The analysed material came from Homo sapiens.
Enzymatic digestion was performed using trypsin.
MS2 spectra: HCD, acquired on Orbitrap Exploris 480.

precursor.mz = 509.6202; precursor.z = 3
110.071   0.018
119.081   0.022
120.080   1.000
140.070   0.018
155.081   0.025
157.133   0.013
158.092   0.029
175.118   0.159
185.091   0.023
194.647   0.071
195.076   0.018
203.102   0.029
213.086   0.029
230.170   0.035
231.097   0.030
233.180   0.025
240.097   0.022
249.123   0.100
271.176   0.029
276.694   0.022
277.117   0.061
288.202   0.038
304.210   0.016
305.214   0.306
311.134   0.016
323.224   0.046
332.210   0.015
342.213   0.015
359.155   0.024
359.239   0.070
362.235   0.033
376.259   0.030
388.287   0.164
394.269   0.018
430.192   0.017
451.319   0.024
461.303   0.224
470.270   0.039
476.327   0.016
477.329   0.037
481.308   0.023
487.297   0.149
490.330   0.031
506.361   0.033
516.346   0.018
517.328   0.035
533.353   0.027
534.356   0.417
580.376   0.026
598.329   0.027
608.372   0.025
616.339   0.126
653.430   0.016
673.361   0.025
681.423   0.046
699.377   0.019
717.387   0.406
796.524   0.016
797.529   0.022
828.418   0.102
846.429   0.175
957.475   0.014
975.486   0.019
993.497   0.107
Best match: TK[+304.2071]FETEQALR, probability 99%
Stretches of unproven order: T1-K2
Fragment matches: 120.080 immonium F | 158.092 y1-17 | 175.118 y1 | 203.102 internal ET-28 | 213.086 internal ET-18 | 231.097 internal ET | 249.123 internal FE-28 | 271.176 y2-17 | 277.117 internal FE | 288.202 y2 | 305.214 intact tag | 332.210 b3-18^2+ | 342.213 y3-17 | 359.155 internal TEQ | 359.239 y3 | 430.192 internal TEQA | 470.270 y4-17 | 487.297 y4 | 506.361 a2 | 516.346 b2-18 | 517.328 b2-17 | 534.356 b2 | 580.376 internal K[+304.2071]F | 598.329 y5-18 | 616.339 y5 | 653.430 a3 | 681.423 b3 | 699.377 y6-18 | 717.387 y6 | 828.418 y7-18 | 846.429 y7 | 975.486 y8-18 | 993.497 y8